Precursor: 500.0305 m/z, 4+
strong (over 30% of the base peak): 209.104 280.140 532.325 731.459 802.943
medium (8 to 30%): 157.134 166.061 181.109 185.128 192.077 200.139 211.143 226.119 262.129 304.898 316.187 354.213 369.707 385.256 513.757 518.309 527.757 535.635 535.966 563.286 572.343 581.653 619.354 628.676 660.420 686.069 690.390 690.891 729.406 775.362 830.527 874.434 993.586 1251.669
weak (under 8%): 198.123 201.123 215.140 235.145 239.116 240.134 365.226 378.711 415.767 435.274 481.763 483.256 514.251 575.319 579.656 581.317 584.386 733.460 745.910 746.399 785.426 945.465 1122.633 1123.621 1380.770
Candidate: IAAHPQKEEYVAKPLRF
Est. probability: 99%
PTMs: none
Elemental formula: C93H145N25O24
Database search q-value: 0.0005
Precursor neutral mass: 1996.093 Da
Marked peaks:
mz,ion
157.134,a2
181.109,internal-AH-CO
185.128,b2
198.123,internal-PQ-CO
200.139,internal-AK
209.104,internal-AH
211.143,internal-PL
226.119,internal-PQ
280.140,internal-AAH
354.213,internal-PQK
415.767,y7^2
435.274,y3
483.256,internal-PQKE
532.325,y4
535.635,y13^3
535.966,y13^3 13C
581.317,y14^3
581.653,y14^3 13C
628.676,y16^3
660.420,y5
690.390,y11^2
690.891,y11^2 13C
729.406,b7-NH3
731.459,y6
745.910,y12-NH3^2
775.362,internal-PQKEEY
802.943,y13^2
830.527,y7
993.586,y8
1122.633,y9
1251.669,y10

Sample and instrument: The sample was sourced from Hermetia illucens. Recorded for this sample: material: whole larvae; time: fifth-instar larvae, 24 h after challenge; treatment: untreated control; extract: 8 M urea lysate, ultrafiltration filtrate (peptides). No enzymatic digestion preceded the measurement of these peptides. Data were collected with HCD fragmentation on Q Exactive HF-X.